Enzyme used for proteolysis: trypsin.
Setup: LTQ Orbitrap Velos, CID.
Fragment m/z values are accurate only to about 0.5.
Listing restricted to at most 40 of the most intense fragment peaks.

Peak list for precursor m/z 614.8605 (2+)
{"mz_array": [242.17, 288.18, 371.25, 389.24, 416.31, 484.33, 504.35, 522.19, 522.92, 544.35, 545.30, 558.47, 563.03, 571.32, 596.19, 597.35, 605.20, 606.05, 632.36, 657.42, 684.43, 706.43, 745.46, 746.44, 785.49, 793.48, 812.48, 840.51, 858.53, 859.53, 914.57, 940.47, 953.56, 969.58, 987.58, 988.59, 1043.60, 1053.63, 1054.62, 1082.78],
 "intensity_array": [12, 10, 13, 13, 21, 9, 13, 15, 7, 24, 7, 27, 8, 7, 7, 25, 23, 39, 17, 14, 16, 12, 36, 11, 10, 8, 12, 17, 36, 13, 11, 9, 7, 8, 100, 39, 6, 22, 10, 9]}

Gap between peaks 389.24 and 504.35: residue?
Peak-to-peak difference 115.11; matches aspartate (D), residue mass 115.03.

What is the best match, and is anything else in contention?
- LKEILQDIEK | firm, 99%

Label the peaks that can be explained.
242.17 (b2) | 371.25 (b3) | 389.24 (y3) | 484.33 (b4) | 504.35 (y4) | 558.47 (y9++) | 597.35 (b5) | 606.05 (precursor-H2O++) | 632.36 (y5) | 745.46 (y6) | 746.44 (y6 isotope) | 812.48 (a7) | 840.51 (b7) | 858.53 (y7) | 859.53 (y7 isotope) | 953.56 (b8) | 969.58 (y8-H2O) | 987.58 (y8) | 988.59 (y8 isotope) | 1082.78 (b9)

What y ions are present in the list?
y3, y4, y5, y6, y7, y8 and y9.